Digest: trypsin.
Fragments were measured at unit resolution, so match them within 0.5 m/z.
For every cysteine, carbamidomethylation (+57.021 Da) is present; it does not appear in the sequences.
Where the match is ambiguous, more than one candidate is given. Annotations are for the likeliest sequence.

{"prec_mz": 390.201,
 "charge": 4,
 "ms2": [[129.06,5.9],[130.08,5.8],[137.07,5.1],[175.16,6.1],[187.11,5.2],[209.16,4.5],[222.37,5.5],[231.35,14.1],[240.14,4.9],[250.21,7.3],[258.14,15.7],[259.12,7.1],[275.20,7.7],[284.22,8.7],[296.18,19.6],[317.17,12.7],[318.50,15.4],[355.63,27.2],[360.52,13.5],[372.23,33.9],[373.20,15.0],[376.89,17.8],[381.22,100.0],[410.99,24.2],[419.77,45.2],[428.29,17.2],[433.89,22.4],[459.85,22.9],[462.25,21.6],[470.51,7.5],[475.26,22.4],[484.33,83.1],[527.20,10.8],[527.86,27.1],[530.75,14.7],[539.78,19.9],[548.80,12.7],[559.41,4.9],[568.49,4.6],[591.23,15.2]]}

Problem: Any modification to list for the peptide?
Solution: No reportable modification.

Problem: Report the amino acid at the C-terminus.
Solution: Arginine (R)

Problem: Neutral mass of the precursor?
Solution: Neutral mass = 4 × (m/z − 1.00728) = 1556.775 Da.

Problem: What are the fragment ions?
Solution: 175.16: y1, 419.77: y6 2+, 484.33: y7 2+, 548.80: y8 2+, 258.14: b2, 462.25: b4, 591.23: b5, 296.18: b5 2+, 240.14: b2-H2O

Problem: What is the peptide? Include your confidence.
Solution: KEFGEEQVHIWR
ID confidence: 99%

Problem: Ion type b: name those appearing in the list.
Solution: b2, b4 and b5.

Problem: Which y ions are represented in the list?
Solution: y1, y6, y7 and y8.

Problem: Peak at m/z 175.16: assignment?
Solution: The peak at m/z 175.16 is the ion y1, which here means the last residue (R), charge 1+.

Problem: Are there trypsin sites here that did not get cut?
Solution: 1, namely after K1.